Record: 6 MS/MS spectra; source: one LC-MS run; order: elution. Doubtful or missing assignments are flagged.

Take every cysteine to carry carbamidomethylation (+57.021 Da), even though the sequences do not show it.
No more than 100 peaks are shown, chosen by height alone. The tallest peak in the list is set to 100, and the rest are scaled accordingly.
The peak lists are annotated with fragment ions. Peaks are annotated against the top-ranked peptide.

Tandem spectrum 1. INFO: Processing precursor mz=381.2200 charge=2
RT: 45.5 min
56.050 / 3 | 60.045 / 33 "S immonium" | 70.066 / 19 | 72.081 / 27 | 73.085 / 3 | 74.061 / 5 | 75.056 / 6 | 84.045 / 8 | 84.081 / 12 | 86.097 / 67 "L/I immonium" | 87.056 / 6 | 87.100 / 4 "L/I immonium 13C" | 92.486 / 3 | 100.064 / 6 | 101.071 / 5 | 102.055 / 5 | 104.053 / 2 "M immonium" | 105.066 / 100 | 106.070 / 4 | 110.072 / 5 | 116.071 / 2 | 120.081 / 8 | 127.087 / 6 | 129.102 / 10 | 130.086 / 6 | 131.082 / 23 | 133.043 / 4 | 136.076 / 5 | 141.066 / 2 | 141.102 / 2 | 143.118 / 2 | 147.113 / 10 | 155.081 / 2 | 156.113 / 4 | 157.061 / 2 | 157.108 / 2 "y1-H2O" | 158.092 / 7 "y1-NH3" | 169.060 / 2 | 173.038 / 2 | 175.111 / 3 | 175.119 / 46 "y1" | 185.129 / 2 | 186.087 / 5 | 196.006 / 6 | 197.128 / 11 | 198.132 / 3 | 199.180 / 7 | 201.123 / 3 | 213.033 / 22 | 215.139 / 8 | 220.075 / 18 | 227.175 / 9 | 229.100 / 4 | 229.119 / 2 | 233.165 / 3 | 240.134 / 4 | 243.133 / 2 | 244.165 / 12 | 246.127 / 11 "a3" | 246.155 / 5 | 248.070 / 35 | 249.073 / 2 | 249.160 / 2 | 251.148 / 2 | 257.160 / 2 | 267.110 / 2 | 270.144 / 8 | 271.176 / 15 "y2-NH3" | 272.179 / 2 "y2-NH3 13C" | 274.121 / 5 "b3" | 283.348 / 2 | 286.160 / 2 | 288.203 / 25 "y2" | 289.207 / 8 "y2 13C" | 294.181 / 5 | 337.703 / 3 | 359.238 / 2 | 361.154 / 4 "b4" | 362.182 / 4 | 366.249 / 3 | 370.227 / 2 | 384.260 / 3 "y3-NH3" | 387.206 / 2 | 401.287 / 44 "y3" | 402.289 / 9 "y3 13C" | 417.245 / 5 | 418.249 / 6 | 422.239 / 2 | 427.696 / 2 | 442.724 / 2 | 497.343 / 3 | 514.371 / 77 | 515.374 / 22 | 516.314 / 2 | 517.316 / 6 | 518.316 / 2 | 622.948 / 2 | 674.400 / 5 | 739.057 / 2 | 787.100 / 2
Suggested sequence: MAASLLR [unlikely, 25%]

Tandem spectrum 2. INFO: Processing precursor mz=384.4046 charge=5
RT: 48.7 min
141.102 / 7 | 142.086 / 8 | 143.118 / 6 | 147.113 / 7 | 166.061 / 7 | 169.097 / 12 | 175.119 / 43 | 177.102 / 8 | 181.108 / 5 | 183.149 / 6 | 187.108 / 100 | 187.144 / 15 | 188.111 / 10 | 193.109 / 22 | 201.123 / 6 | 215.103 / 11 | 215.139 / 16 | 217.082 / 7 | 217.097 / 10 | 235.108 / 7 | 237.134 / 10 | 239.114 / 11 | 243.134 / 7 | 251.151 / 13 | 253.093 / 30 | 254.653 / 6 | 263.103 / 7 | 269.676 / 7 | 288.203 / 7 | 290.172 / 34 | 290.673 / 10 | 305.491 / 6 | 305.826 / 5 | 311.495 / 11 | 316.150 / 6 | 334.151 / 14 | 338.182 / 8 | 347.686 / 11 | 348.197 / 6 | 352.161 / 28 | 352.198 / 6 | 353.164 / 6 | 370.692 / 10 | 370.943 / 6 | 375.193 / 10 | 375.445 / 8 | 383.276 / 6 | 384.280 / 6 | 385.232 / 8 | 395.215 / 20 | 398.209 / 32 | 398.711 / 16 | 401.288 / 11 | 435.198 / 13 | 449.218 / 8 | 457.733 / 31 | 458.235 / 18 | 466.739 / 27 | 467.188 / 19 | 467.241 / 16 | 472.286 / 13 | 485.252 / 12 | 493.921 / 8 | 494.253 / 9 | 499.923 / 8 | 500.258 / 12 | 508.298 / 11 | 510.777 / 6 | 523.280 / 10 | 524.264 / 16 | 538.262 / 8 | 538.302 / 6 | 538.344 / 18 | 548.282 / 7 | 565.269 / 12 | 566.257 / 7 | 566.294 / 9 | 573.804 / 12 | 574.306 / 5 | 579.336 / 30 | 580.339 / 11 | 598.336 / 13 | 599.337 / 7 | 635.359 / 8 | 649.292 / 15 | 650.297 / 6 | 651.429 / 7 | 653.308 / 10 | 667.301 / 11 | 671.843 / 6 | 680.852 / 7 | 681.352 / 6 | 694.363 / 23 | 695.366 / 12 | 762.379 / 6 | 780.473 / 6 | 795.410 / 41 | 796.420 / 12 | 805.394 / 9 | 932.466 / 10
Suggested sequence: unassigned

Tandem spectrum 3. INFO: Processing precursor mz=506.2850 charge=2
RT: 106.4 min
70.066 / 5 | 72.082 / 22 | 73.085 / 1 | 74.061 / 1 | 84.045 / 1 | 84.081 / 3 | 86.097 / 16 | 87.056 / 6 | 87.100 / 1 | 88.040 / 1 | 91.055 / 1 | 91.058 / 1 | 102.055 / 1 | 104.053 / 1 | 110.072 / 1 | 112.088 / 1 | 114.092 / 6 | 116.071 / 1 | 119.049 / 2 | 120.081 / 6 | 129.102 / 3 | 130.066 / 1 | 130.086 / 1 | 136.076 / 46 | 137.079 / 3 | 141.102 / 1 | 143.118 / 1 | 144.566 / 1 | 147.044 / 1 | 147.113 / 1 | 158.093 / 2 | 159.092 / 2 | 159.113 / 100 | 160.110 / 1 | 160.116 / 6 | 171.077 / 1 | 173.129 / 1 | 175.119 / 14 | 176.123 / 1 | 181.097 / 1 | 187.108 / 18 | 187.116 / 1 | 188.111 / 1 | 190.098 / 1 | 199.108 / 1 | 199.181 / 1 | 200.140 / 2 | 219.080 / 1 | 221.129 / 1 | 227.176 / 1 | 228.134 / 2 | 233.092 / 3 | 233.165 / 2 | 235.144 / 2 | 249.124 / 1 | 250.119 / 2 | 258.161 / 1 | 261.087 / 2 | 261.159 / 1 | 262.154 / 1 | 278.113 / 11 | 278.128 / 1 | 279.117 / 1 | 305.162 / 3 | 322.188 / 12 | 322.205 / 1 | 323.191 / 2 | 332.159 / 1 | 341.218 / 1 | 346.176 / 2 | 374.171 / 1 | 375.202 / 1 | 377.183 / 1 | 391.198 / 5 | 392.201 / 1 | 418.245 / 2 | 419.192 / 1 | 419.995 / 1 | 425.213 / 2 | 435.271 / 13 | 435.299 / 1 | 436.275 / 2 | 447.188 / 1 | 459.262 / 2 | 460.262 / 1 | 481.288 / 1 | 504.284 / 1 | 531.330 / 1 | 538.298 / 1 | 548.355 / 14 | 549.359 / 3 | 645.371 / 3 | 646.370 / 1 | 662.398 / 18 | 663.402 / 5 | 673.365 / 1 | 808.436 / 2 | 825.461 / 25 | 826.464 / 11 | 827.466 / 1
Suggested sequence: no confident match

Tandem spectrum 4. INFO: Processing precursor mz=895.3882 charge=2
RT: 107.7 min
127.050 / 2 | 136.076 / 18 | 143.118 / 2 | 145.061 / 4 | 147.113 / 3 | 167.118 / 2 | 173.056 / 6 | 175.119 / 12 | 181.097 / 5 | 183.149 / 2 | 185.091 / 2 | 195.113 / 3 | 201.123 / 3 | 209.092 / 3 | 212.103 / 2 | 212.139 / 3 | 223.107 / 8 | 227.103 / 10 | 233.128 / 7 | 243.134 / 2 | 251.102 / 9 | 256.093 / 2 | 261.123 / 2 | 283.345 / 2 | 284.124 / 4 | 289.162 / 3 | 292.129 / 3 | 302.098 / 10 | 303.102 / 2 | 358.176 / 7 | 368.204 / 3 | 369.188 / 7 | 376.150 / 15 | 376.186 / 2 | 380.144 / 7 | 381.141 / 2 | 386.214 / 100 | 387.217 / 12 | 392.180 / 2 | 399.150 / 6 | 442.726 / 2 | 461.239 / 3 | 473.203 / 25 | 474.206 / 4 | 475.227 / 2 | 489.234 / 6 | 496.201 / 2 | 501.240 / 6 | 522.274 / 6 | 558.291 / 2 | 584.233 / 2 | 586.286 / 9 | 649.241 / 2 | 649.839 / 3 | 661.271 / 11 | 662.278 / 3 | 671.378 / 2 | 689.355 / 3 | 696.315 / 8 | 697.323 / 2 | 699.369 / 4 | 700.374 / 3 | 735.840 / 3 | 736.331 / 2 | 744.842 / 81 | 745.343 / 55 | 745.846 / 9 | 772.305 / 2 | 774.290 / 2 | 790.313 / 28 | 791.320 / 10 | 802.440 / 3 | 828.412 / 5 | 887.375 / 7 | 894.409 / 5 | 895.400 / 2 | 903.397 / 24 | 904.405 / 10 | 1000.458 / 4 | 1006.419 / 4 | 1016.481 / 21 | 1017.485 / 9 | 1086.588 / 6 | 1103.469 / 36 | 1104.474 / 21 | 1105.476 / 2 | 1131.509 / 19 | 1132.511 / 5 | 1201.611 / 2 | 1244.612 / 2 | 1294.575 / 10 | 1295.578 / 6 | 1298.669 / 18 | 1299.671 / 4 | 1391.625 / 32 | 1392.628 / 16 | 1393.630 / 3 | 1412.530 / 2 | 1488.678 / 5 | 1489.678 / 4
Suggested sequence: unidentified

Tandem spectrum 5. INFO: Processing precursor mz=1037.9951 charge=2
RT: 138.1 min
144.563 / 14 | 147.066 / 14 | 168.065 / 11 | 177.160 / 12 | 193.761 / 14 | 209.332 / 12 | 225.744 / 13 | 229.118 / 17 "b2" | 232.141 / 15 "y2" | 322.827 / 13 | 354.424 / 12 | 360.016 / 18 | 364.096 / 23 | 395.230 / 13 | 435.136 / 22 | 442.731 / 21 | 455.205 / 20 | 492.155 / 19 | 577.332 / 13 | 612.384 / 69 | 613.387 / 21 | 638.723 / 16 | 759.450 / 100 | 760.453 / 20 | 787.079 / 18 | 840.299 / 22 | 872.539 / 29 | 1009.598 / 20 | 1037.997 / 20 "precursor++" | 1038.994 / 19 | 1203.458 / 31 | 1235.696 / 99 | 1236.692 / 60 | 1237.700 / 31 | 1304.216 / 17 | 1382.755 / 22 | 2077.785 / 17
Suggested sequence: IDPNNAPHVGGNQWAGGTGGR [possible, 45%]

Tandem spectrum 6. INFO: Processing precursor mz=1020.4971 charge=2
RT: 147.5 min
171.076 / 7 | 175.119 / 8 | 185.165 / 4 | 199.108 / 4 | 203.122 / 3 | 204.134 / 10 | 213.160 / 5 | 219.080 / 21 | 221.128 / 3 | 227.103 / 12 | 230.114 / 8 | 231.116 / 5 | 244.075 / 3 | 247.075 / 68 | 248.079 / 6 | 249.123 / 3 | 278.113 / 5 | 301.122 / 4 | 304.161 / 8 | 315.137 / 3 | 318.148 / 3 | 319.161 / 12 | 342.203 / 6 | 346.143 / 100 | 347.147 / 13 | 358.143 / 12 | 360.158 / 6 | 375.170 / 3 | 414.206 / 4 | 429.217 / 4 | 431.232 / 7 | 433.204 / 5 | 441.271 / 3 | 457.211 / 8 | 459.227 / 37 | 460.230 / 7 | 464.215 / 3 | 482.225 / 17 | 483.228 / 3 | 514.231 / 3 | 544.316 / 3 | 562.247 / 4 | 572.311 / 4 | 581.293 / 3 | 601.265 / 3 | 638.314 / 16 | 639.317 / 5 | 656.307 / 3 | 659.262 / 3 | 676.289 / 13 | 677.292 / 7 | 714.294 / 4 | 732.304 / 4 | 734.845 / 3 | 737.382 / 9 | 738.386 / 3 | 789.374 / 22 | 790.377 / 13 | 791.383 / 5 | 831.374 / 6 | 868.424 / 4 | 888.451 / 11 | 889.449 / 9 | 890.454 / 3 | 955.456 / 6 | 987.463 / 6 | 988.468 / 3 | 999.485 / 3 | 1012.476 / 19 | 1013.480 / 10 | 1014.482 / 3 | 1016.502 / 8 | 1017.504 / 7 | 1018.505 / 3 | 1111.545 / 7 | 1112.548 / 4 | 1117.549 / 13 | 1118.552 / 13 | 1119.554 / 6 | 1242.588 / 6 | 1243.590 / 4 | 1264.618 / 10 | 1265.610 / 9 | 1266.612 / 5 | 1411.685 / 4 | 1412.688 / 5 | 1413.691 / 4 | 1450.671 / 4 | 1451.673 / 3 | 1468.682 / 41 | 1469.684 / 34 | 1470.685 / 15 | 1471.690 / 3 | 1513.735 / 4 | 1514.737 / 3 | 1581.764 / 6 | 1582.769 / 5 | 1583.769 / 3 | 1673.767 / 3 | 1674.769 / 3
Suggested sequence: unidentified

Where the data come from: Species of origin: Dicentrarchus labrax. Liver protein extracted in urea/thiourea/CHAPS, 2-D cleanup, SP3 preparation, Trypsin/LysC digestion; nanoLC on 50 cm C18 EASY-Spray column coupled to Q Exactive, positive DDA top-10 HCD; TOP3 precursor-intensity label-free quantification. The sample: material: liver; time: 85 days of feeding. Enzyme used for proteolysis: trypsin. Instrument for these spectra: Q Exactive.